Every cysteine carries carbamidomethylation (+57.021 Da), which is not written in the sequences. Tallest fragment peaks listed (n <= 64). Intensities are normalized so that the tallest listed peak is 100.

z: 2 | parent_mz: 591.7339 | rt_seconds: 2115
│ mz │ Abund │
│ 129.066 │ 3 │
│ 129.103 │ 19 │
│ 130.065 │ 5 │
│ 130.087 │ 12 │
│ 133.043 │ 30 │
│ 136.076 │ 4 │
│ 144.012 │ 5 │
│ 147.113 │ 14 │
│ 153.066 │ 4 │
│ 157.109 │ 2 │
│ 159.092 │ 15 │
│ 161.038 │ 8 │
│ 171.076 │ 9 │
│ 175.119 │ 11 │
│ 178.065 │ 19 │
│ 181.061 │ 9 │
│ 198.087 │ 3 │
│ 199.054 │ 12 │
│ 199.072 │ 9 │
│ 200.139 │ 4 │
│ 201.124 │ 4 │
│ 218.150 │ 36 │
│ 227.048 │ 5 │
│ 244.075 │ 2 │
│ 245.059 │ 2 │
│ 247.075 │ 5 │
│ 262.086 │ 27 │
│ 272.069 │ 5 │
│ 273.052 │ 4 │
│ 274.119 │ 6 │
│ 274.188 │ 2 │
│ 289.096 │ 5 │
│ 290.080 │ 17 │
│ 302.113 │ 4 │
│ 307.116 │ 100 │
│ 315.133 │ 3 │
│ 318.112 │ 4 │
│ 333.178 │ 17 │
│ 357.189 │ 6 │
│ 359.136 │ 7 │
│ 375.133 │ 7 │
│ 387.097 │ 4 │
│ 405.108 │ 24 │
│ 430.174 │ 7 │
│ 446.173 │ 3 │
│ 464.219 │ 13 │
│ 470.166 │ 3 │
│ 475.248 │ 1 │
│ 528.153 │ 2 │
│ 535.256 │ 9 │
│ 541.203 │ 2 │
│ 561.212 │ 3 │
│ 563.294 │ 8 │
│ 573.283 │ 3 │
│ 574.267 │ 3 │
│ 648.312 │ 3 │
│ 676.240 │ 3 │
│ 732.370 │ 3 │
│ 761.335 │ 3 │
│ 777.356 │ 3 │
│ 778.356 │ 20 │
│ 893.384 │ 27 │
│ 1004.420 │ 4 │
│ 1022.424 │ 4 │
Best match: CQ[Deamidated]DWGAMDAK, firm
Modifications: deamidation on Q2 | Explained intensity: 57% | Bonds covered: 8 of 9 | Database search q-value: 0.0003 | Protein: Gamma-crystallin C (CRYGC, P07315) | Location: 154-163 | Species: Homo sapiens | Precursor neutral mass: 1181.453 Da
Labelled peaks: 129.066 [internal-GA] | 129.103 [y1-H2O] | 130.087 [y1-NH3] | 133.043 [a1] | 147.113 [y1] | 159.092 [imm(W)] | 200.139 [y2-H2O] | 201.124 [y2-NH3] | 218.150 [y2] | 247.075 [internal-MD] | 262.086 [a2] | 272.069 [b2-H2O] | 273.052 [b2-NH3] | 274.119 [internal-DW-CO] | 290.080 [b2] | 302.113 [internal-DW] | 318.112 [internal-AMD] | 333.178 [y3] | 359.136 [internal-DWG] | 375.133 [internal-GAMD] | 387.097 [b3-H2O] | 405.108 [b3] | 430.174 [internal-DWGA] | 464.219 [y4] | 535.256 [y5] | 574.267 [y6-H2O] | 761.335 [y7-NH3] | 778.356 [y7] | 893.384 [y8] | 1004.420 [y9-H2O] | 1022.424 [y9]

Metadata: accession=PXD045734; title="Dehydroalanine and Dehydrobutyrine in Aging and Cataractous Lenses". The sample under study is from Homo sapiens. Experimental condition: material: lens fiber cells; extract: urea-insoluble fraction; lens region: cortex. The proteins were cleaved with trypsin. Acquisition: HCD on Q Exactive.